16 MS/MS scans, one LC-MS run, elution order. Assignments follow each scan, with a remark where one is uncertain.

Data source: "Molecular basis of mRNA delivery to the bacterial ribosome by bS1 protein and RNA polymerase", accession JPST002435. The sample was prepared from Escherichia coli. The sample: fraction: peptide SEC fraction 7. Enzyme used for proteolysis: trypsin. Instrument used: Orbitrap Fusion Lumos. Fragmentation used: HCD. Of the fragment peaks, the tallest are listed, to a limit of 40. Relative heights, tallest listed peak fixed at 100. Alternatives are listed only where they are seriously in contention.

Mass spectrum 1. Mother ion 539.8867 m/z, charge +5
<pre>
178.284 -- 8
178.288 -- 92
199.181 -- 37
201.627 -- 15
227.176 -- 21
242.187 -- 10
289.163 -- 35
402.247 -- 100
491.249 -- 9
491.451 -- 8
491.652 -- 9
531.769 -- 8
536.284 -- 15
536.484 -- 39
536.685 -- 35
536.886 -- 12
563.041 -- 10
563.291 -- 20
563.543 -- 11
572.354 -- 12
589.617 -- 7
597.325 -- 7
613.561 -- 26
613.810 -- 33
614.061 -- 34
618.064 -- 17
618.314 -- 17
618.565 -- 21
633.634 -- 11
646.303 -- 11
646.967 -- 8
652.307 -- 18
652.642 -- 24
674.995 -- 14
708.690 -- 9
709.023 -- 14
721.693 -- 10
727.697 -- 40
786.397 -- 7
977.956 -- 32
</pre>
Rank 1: not identified

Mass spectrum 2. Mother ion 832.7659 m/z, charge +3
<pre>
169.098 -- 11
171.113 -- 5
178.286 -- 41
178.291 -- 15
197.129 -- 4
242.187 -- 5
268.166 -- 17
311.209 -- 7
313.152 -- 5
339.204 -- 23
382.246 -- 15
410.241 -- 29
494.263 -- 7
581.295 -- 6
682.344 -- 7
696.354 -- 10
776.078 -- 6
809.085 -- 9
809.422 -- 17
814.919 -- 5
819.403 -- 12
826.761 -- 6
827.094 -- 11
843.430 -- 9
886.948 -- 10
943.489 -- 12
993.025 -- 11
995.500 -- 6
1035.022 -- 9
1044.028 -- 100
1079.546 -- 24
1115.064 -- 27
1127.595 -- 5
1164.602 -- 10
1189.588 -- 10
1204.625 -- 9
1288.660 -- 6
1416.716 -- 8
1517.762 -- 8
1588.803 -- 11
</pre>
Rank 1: APVAAPSQSVATGAVNE[Methyl]IHTSPYSK (confidence 0.85)
Protein: Sulfite reductase [NADPH] flavoprotein alpha-component (cysJ, P38038); Species: Escherichia coli
Assignments: 169.098 b2, 171.113 internal-VA, 197.129 internal-PV, 268.166 b3, 311.209 a4, 313.152 internal-PSQ, 339.204 b4, 382.246 a5, 410.241 b5, 494.263 y4, 581.295 y5, 682.344 y6, 809.085 y24+++, 809.422 b9, 819.403 y7, 826.761 prec-H2O+++, 827.094 prec-NH3+++, 995.500 y19++, 1035.022 y20-H2O++, 1044.028 y20++, 1079.546 y21++, 1115.064 y22++, 1164.602 y23++, 1189.588 y10, 1288.660 y11, 1416.716 y13, 1517.762 y14, 1588.803 y15

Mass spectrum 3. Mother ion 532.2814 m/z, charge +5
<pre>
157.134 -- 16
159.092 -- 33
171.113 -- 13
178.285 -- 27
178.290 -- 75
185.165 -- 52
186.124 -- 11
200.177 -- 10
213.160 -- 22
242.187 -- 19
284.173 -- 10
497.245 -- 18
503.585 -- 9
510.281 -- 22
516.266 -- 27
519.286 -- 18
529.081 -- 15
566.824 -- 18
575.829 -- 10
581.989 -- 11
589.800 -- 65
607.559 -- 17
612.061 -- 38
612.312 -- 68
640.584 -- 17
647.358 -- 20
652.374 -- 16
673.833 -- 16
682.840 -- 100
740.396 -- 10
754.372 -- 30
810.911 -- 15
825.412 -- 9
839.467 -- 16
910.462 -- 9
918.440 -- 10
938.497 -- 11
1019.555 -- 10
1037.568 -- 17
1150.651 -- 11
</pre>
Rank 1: VLGKPQTDPTLE[Methyl]WFLSHC[Carbamidomethyl]HIHK (confidence 0.40)
Assignments: 159.092 Imm-W, 171.113 internal-LG, 185.165 a2, 186.124 internal-GK, 213.160 b2, 242.187 a3, 284.173 y2, 510.281 b10-H2O++, 516.266 y8++, 519.286 b10++, 566.824 b11-H2O++, 575.829 b11++, 589.800 y9++, 647.358 b12++, 673.833 y10-H2O++, 682.840 y10++, 740.396 b13++, 754.372 y11++, 810.911 y12++, 839.467 b8, 918.440 y7, 1019.555 b10-H2O, 1037.568 b10, 1150.651 b11

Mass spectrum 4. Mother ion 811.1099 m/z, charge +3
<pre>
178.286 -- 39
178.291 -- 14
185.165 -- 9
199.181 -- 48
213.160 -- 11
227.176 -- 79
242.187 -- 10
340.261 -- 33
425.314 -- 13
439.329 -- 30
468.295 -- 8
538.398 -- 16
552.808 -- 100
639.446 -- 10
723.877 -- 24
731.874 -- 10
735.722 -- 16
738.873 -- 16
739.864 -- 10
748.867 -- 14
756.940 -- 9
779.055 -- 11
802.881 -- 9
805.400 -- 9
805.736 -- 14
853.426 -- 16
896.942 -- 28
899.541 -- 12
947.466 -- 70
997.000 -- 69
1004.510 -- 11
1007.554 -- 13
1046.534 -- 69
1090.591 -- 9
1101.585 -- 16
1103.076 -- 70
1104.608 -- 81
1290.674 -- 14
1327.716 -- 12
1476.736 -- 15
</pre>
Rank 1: LLIVVTSTQGEGEPPEE[Methyl]AVALHK (confidence 0.45); alternatively LLIVVTSTQGEGEPPE[Methyl]EAVALHK (confidence 0.40)
Localization is not certain.
Protein: Sulfite reductase [NADPH] flavoprotein alpha-component (cysJ, Q8X7U1); Species: Escherichia coli
Assignments, assuming the first: 185.165 internal-IV-CO, 199.181 a2, 213.160 internal-IV, 227.176 b2, 340.261 b3, 425.314 internal-LIVV, 439.329 b4, 468.295 y4, 538.398 b5, 552.808 y10++, 639.446 b6, 735.722 y21+++, 738.873 y14++, 853.426 y16++, 896.942 y17++, 947.466 y18++, 997.000 y19++, 1007.554 y9, 1046.534 y20++, 1103.076 y21++, 1104.608 y10, 1290.674 y12, 1327.716 b13, 1476.736 y14

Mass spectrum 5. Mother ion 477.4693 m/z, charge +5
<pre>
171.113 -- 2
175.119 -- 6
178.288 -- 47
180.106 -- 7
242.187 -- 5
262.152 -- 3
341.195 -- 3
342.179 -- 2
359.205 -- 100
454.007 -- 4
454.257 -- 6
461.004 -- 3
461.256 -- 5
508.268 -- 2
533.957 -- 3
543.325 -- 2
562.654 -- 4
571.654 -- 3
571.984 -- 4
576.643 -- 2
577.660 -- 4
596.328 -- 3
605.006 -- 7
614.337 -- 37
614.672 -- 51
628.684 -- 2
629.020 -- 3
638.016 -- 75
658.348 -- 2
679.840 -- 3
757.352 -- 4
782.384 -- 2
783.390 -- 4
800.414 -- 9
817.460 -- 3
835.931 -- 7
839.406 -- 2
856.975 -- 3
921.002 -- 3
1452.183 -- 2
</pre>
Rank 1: unidentified

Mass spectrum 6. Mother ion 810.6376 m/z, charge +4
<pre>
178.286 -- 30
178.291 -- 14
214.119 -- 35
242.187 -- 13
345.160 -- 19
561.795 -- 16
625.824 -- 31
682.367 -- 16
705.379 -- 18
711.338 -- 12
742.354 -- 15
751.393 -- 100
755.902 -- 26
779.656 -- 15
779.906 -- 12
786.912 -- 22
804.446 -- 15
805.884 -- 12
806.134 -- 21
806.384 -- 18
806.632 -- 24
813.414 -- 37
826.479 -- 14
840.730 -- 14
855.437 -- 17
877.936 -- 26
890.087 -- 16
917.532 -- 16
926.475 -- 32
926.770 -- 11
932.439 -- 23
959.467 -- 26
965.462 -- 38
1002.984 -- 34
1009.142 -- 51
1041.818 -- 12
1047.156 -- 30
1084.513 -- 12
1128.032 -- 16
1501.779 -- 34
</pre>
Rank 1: VNMVQFHQSYSYEDFIQGYRPNGVGFR at M+1 (confidence 0.98)
Protein: Type IV methyl-directed restriction enzyme EcoKMcrB subunit (mcrB, P15005); Species: Escherichia coli
Assignments: 214.119 b2, 345.160 b3, 561.795 y10++, 625.824 y11++, 682.367 y12++, 755.902 y13++, 805.884 prec-H2O++++, 806.134 prec-NH3++++, 806.384 prec-NH3++++ isotope, 806.632 prec-NH3++++ 2nd isotope, 813.414 y14++, 840.730 y21+++, 877.936 y15++, 932.439 y23+++, 959.467 y16++, 965.462 y24+++, 1002.984 y17++, 1009.142 y25+++, 1047.156 y26+++, 1084.513 y18++, 1128.032 y19++

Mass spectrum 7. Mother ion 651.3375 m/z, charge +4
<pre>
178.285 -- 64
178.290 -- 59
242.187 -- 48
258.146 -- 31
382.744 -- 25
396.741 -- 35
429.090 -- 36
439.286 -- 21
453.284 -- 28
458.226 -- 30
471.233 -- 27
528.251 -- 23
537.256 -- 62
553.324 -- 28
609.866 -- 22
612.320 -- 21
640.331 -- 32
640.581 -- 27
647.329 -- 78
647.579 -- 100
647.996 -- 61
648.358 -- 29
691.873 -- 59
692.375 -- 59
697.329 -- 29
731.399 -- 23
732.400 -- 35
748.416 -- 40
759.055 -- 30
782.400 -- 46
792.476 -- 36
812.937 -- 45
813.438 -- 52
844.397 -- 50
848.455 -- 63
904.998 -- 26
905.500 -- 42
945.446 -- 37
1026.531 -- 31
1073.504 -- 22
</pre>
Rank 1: no peptide assigned

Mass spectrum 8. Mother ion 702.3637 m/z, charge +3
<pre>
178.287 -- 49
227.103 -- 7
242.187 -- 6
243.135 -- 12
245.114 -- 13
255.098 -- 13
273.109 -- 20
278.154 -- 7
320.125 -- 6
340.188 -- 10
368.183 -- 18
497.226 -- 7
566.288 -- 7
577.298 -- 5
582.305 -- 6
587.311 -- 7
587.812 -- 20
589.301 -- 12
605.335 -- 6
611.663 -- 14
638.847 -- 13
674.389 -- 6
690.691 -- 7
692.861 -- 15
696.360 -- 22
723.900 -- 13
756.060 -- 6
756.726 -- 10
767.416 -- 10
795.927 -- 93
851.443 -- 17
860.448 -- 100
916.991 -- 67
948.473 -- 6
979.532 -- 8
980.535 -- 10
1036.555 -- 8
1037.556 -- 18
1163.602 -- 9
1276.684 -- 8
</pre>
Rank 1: EE[Methyl]IEGSGILSKDDIIDVMK (confidence 0.45); alternatively E[Methyl]EIEGSGILSKDDIIDVMK (confidence 0.45)
Localization is not certain.
Protein: DNA-directed RNA polymerase subunit beta (rpoB, P0A8V4); Species: Escherichia coli
Assignments, assuming the first: 243.135 internal-IE, 245.114 a2, 255.098 b2-H2O, 273.109 b2, 278.154 y2, 368.183 b3-H2O, 497.226 b4-H2O, 582.305 y10++, 605.335 y5, 611.663 y17+++, 638.847 y11++, 696.360 prec-H2O+++, 723.900 y13++, 767.416 y14++, 795.927 y15++, 851.443 y16-H2O++, 860.448 y16++, 916.991 y17++, 948.473 y8, 1163.602 y10, 1276.684 y11

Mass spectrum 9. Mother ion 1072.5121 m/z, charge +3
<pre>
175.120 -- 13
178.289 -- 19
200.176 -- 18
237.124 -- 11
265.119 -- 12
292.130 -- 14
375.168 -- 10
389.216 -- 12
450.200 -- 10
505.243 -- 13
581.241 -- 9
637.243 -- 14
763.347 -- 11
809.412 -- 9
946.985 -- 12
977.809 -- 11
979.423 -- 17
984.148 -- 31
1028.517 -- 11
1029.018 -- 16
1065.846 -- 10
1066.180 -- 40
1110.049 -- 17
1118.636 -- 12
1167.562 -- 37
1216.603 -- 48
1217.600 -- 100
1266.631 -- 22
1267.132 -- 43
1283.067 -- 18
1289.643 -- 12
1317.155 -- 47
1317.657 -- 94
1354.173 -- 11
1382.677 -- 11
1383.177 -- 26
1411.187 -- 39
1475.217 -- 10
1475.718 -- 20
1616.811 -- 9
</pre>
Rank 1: YTQGMTVVDYYYLTGNKPNATVMVDVDR at M+2 (confidence 0.90)
Protein: Pyrimidine-specific ribonucleoside hydrolase RihA (rihA, Q8XBL8); Species: Escherichia coli
Assignments: 175.120 y1, 237.124 a2, 265.119 b2, 375.168 b3-H2O, 389.216 y3, 450.200 b4, 581.241 b5, 763.347 b7-H2O, 946.985 y17++, 1028.517 y18++, 1029.018 y18++ isotope, 1065.846 prec-H2O+++, 1066.180 prec-NH3+++, 1110.049 y19++, 1167.562 y20++, 1216.603 y11, 1217.600 y11 isotope, 1266.631 y22++, 1267.132 y22++ isotope, 1317.155 y23++, 1317.657 y23++ isotope, 1382.677 y24++, 1383.177 y24++ isotope, 1411.187 y25++, 1475.217 y26++, 1475.718 y26++ isotope, 1616.811 y15

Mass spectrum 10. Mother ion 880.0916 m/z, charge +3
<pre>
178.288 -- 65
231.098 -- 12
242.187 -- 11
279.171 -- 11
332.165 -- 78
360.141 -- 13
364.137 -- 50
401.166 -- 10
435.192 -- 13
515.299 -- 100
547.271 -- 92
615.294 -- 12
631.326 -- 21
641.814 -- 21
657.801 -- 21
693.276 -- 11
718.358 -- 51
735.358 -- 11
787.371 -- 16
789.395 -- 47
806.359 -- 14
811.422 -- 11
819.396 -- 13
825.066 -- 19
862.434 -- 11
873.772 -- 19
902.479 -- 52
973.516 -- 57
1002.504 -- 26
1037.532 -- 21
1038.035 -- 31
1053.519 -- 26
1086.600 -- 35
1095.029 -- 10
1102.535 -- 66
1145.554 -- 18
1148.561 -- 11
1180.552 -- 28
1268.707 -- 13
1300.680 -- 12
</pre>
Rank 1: LSSM[Oxidation]PGC[Carbamidomethyl]AVTEVEIDGVLHEYSTK (confidence 0.60)
Assignments: 435.192 b4, 631.326 y11++, 1102.535 y20++, 1148.561 y10

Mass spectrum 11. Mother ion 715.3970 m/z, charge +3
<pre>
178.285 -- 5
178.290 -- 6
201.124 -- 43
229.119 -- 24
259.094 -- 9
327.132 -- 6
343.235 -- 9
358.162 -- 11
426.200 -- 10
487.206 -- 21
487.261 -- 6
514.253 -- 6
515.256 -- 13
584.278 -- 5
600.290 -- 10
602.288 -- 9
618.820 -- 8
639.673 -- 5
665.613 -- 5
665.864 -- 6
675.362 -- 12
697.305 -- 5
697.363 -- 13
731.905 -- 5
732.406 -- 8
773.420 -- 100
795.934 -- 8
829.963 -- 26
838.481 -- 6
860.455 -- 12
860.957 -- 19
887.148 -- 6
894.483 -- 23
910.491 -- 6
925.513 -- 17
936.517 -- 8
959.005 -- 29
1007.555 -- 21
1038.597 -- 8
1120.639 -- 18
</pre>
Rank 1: no peptide assigned

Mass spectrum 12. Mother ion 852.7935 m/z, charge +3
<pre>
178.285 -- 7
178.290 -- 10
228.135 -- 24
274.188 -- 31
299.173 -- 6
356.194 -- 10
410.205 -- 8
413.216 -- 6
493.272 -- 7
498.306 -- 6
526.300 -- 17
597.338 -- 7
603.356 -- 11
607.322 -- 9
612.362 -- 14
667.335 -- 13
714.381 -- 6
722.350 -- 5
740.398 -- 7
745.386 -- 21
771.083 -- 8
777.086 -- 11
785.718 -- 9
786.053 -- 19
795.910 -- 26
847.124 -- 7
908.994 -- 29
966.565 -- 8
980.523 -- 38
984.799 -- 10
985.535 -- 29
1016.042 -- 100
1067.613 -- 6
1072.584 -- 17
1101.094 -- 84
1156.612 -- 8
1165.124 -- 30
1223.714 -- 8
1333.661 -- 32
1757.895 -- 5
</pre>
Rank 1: GAVQGIAE[Methyl]LITRPGLMNVDFADVR (confidence 0.90)
Protein: Cell division protein FtsZ (ftsZ, P0A9A8); Species: Escherichia coli
Assignments: 228.135 b3, 274.188 y2, 299.173 internal-AVQ, 356.194 b4, 413.216 b5, 498.306 a6, 526.300 b6, 597.338 b7, 603.356 b12-H2O++, 607.322 y5, 612.362 b12++, 667.335 y12++, 722.350 y6, 740.398 b8, 745.386 y13++, 777.086 y21+++, 795.910 y14++, 847.124 prec-NH3+++, 908.994 y16++, 966.565 b10, 980.523 y17++, 1016.042 y18++, 1067.613 b11, 1072.584 y19++, 1101.094 y20++, 1156.612 y21-NH3++, 1165.124 y21++, 1223.714 b12, 1333.661 y12

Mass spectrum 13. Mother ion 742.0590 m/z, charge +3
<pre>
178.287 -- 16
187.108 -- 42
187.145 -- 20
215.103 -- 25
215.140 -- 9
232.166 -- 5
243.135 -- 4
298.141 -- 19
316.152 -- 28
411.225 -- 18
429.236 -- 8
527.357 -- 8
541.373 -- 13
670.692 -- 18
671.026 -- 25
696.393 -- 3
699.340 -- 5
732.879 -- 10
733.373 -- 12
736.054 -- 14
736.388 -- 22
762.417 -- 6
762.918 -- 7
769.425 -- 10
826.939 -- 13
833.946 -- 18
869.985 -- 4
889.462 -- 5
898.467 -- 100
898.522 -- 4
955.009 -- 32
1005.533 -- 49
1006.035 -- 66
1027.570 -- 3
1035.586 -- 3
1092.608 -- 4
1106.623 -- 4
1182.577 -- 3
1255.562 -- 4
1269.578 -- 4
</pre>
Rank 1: no reliable match

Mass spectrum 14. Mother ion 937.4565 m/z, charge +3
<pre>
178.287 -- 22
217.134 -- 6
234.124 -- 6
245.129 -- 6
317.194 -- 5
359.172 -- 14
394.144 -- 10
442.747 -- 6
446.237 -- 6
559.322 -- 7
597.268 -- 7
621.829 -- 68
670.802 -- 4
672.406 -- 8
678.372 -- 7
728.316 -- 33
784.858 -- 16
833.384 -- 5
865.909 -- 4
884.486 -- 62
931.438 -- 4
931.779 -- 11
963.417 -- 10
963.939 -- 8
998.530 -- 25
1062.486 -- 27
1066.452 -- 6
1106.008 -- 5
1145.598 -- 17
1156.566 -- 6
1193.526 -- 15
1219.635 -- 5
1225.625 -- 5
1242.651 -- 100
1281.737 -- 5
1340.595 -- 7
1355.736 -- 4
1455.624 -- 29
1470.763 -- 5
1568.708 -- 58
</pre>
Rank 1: NFQFASHMVMFDLPFNPDLLE[Methyl]QR (confidence 0.45); alternatively NFQFASHMVMFDLPFNPDLLEQR[Methyl] (confidence 0.45)
Localization is not certain.
Protein: RNA polymerase-associated protein RapA (rapA, P60241); Species: Escherichia coli
Assignments, assuming the first: 217.134 internal-PF-CO, 234.124 a2, 245.129 internal-PF, 359.172 internal-PFN, 394.144 internal-MFD, 442.747 y7++, 446.237 y3, 559.322 y4, 597.268 b10++, 621.829 y10++, 670.802 b11++, 672.406 y5, 678.372 y11++, 728.316 b12++, 784.858 b13++, 833.384 b14++, 884.486 y7, 931.779 prec-NH3+++, 963.417 b8, 963.939 b16++, 998.530 y8, 1062.486 b9, 1145.598 y9, 1193.526 b10, 1225.625 y10-NH3, 1242.651 y10, 1340.595 b11, 1355.736 y11, 1455.624 b12, 1470.763 y12, 1568.708 b13

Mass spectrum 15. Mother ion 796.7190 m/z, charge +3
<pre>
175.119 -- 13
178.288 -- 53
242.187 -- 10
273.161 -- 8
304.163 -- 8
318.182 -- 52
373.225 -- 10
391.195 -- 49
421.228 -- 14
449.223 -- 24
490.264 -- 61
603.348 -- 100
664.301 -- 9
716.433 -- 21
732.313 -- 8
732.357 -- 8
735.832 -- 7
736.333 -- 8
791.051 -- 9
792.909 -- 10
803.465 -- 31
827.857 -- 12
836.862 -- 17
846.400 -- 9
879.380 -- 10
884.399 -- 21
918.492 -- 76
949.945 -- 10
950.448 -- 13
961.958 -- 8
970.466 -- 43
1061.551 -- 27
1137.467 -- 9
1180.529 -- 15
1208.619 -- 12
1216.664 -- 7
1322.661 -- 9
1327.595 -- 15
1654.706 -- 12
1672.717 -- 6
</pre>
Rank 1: VAFMPWNGYNFE[Methyl]DSILVSER (confidence 0.90)
Protein: DNA-directed RNA polymerase subunit beta (rpoB, P0A8V4); Species: Escherichia coli
Assignments: 175.119 y1, 304.163 y2, 318.182 b3, 391.195 y3, 421.228 a4, 449.223 b4, 490.264 y4, 603.348 y5, 716.433 y6, 732.313 internal-PWNGYN, 732.357 b6, 791.051 prec-NH3+++, 803.465 y7, 846.400 b7, 918.492 y8, 961.958 y16-NH3++, 970.466 y16++, 1061.551 y9, 1180.529 b10, 1208.619 y10, 1322.661 y11, 1327.595 b11, 1654.706 b14-H2O, 1672.717 b14

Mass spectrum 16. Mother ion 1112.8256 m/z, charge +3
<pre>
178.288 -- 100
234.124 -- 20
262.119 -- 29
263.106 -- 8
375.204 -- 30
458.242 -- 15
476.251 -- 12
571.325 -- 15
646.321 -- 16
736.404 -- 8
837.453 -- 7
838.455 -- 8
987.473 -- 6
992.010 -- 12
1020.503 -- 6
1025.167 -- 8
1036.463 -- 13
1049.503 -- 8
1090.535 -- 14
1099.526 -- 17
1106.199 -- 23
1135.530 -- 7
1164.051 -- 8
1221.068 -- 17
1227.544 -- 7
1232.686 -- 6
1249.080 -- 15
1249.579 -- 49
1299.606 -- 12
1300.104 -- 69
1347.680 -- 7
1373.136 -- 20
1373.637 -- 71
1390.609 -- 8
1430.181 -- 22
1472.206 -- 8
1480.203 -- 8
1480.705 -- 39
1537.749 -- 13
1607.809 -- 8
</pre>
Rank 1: VYITGGGC[Carbamidomethyl]SGFQYGFTFDDQVNEGDMTIEK at M+1 (confidence 0.60)
Assignments: 1036.463 y9, 1135.530 y10, 1227.544 b12, 1390.609 b13